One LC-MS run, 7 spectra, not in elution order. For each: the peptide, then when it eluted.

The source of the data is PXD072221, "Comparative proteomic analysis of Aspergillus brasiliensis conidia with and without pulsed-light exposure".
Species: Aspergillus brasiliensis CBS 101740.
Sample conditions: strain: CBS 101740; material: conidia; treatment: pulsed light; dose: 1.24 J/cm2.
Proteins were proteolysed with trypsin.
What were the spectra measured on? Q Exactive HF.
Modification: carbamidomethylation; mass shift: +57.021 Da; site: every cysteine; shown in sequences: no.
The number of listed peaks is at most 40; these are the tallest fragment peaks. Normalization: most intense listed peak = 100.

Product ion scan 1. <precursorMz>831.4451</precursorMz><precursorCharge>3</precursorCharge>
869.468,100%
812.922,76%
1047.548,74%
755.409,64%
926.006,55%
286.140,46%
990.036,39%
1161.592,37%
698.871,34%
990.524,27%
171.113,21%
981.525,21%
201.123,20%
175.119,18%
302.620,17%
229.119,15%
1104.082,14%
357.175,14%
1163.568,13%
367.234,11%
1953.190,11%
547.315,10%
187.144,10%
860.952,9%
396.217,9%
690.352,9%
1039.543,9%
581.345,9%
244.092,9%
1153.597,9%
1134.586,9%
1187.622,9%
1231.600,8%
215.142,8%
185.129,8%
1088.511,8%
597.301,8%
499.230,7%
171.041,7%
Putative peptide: GIDLDQLLDLSSEQLRDVVHAR
Assignment confidence: 0.99
Not ruled out: nothing close
Labelled peaks:
| m/z | ion |
|---|---|
| 171.113 | b(2) |
| 175.119 | y(1) |
| 201.123 | int LS |
| 229.119 | int ID |
| 244.092 | int DQ |
| 286.140 | b(3) |
| 357.175 | int LDQ |
| 547.315 | y(9)++ |
| 581.345 | y(5) |
| 690.352 | y(12)-NH3++ |
| 698.871 | y(12)++ |
| 755.409 | y(13)++ |
| 812.922 | y(14)++ |
| 860.952 | y(15)-NH3++ |
| 869.468 | y(15)++ |
| 926.006 | y(16)++ |
| 981.525 | y(17)-NH3++ |
| 990.036 | y(17)++ |
| 1047.548 | y(18)++ |
| 1104.082 | y(19)++ |
| 1161.592 | y(20)++ |
Retention time: 83.0 min

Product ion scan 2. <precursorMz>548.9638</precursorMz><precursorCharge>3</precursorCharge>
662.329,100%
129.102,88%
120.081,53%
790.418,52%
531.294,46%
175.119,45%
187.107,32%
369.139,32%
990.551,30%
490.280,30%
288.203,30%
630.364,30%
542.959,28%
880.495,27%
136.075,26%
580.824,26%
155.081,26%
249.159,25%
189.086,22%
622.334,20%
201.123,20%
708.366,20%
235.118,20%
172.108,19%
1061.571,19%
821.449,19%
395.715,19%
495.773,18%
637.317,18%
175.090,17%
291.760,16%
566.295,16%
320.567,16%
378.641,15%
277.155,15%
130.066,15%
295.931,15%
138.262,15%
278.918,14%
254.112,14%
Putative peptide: QAADVVASLKGDIAMR
Assignment confidence: 0.99
Not ruled out: nothing close
Labelled peaks:
| m/z | ion |
|---|---|
| 172.108 | a(2) |
| 175.119 | y(1) |
| 201.123 | int SL |
| 254.112 | b(3)-NH3 |
| 369.139 | b(4)-NH3 |
| 395.715 | y(7)++ |
| 490.280 | y(4) |
| 495.773 | y(9)++ |
| 531.294 | y(10)++ |
| 542.959 | p-H2O+++ |
| 566.295 | b(6)-H2O |
| 580.824 | y(11)++ |
| 630.364 | y(12)++ |
| 662.329 | y(6) |
| 790.418 | y(7) |
| 990.551 | y(9) |
| 1061.571 | y(10) |
Retention time: 54.5 min

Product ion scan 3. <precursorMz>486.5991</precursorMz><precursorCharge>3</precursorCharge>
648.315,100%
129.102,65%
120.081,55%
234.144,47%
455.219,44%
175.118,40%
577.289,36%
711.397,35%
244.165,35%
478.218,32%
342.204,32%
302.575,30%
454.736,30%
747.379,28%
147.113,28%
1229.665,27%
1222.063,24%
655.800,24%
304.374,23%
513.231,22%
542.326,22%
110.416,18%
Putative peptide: KKPEEVVAVEDSK
Assignment confidence: 0.99
Not ruled out: nothing close
Labelled peaks:
| m/z | ion |
|---|---|
| 129.102 | b(2)++ |
| 147.113 | y(1) |
| 234.144 | y(2) |
| 478.218 | y(4) |
| 577.289 | y(5) |
| 648.315 | y(6) |
| 711.397 | b(6) |
| 747.379 | y(7) |
Retention time: 11.0 min

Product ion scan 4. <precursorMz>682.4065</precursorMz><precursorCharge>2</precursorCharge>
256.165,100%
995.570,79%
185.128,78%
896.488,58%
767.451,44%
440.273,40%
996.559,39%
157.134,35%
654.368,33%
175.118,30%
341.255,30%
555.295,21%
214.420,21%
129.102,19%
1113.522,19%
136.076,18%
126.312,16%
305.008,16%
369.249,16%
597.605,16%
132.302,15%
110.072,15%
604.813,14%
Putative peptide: LAAIVEIVDHKR
Assignment confidence: 0.99
Not ruled out: nothing close
Labelled peaks:
| m/z | ion |
|---|---|
| 110.072 | imm. H |
| 157.134 | a(2) |
| 175.118 | y(1) |
| 185.128 | b(2) |
| 256.165 | b(3) |
| 341.255 | a(4) |
| 369.249 | b(4) |
| 440.273 | y(3) |
| 555.295 | y(4) |
| 654.368 | y(5) |
| 767.451 | y(6) |
| 896.488 | y(7) |
| 995.570 | y(8) |
Retention time: 35.9 min

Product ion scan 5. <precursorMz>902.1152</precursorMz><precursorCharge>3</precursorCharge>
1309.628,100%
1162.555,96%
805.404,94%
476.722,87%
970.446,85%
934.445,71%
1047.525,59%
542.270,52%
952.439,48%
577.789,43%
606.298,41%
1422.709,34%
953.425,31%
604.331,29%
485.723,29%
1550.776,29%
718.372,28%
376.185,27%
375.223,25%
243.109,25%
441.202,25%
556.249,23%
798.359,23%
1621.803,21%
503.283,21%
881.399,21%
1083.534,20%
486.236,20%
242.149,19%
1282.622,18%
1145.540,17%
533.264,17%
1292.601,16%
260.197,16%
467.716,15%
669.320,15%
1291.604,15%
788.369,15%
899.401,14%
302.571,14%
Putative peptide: QNPSELETAIAGALFDLESNTQDLK
Assignment confidence: 0.99
Not ruled out: nothing close
Labelled peaks:
| m/z | ion |
|---|---|
| 242.149 | int IAG |
| 243.109 | b(2) |
| 260.197 | y(2) |
| 375.223 | y(3) |
| 376.185 | int LFD |
| 503.283 | y(4) |
| 604.331 | y(5) |
| 669.320 | b(6) |
| 718.372 | y(6) |
| 788.369 | y(7)-NH3 |
| 798.359 | b(7) |
| 805.404 | y(7) |
| 881.399 | b(8)-H2O |
| 899.401 | b(8) |
| 934.445 | y(8) |
| 952.439 | b(9)-H2O |
| 953.425 | b(9)-NH3 |
| 970.446 | b(9) |
| 1047.525 | y(9) |
| 1083.534 | b(10) |
| 1145.540 | y(10)-NH3 |
| 1162.555 | y(10) |
| 1282.622 | b(13) |
| 1291.604 | y(11)-H2O |
| 1292.601 | y(11)-NH3 |
| 1309.628 | y(11) |
| 1422.709 | y(12) |
| 1550.776 | y(14) |
| 1621.803 | y(15) |
Retention time: 89.8 min

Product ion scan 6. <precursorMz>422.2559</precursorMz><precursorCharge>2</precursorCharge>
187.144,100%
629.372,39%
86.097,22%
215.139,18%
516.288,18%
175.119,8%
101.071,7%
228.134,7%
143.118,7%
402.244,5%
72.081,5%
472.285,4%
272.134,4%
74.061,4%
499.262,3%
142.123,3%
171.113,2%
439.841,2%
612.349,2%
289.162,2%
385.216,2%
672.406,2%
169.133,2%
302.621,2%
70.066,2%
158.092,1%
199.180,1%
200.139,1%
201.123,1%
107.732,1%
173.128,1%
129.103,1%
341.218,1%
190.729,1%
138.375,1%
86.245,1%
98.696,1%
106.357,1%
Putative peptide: TILNINR
Assignment confidence: 0.99
Not ruled out: nothing close
Labelled peaks:
| m/z | ion |
|---|---|
| 74.061 | a(1) |
| 86.097 | imm. L/I |
| 158.092 | y(1)-NH3 |
| 175.119 | y(1) |
| 187.144 | a(2) |
| 200.139 | int LN-CO |
| 215.139 | b(2) |
| 228.134 | int LN |
| 272.134 | y(2)-NH3 |
| 289.162 | y(2) |
| 341.218 | int ILN |
| 385.216 | y(3)-NH3 |
| 402.244 | y(3) |
| 499.262 | y(4)-NH3 |
| 516.288 | y(4) |
| 612.349 | y(5)-NH3 |
| 629.372 | y(5) |
Retention time: 32.2 min

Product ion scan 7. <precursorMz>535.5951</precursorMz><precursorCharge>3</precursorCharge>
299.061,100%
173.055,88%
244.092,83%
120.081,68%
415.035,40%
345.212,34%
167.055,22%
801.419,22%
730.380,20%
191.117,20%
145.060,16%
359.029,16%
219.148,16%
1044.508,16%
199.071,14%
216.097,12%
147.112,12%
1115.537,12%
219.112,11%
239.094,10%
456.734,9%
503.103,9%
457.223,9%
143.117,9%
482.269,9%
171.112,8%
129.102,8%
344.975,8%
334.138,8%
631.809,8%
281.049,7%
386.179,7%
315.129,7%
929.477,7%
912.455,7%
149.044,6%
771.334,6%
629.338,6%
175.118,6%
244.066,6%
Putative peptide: DGAVFADQATFHPTK
Assignment confidence: 0.99
Not ruled out: nothing close
Labelled peaks:
| m/z | ion |
|---|---|
| 120.081 | imm. F |
| 129.102 | y(1)-H2O |
| 143.117 | int AV-CO |
| 145.060 | a(2) |
| 147.112 | y(1) |
| 171.112 | int AV |
| 173.055 | b(2) |
| 191.117 | int FA-CO |
| 216.097 | a(3) |
| 219.112 | int FA |
| 244.092 | b(3) |
| 315.129 | int ADQ |
| 334.138 | int FAD |
| 345.212 | y(3) |
| 386.179 | int TFH |
| 456.734 | y(8)-NH3++ |
| 482.269 | y(4) |
| 629.338 | y(5) |
| 631.809 | y(11)++ |
| 730.380 | y(6) |
| 801.419 | y(7) |
| 912.455 | y(8)-NH3 |
| 929.477 | y(8) |
| 1044.508 | y(9) |
| 1115.537 | y(10) |
Retention time: 39.6 min